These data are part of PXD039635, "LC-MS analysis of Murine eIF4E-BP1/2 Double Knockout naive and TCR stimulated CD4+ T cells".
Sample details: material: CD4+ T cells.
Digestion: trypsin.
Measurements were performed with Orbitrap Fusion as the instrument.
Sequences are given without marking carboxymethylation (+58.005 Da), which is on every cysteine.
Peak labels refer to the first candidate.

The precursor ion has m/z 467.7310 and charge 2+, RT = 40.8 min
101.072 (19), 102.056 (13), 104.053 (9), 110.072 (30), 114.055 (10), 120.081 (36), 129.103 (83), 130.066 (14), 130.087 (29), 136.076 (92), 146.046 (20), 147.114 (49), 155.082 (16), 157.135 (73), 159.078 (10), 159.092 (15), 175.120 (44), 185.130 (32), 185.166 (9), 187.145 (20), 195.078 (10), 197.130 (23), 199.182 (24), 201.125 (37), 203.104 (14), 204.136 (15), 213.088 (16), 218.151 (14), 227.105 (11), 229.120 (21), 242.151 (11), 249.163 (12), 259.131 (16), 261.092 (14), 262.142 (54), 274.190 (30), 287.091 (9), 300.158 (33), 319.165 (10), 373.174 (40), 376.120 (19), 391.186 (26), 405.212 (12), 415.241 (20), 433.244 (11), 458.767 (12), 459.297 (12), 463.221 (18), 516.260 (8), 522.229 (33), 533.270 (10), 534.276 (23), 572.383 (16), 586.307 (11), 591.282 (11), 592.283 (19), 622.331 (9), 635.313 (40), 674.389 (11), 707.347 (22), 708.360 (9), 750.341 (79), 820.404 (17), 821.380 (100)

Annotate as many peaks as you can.
821.380	y7
129.103	y1-18
750.341	y6
157.135	a2
262.142	y2
147.114	y1
635.313	y5
373.174	y3-18
300.158	b3
522.229	y4
185.130	b2
130.087	y1-17
391.186	y3
376.120	internal-MED
102.056	Imm-E
104.053	Imm-M

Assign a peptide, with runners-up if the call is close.
1) IADLMEDK, almost certain, 99%

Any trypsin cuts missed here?
The peptide contains none.

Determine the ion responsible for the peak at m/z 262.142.
For m/z 262.142, the assignment is y2: the last 2 residues (DK), charge 1+.

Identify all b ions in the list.
b2 and b3.

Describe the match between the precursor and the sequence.
The calculated value is m/z 467.7311, and the resulting error is -0.3 ppm.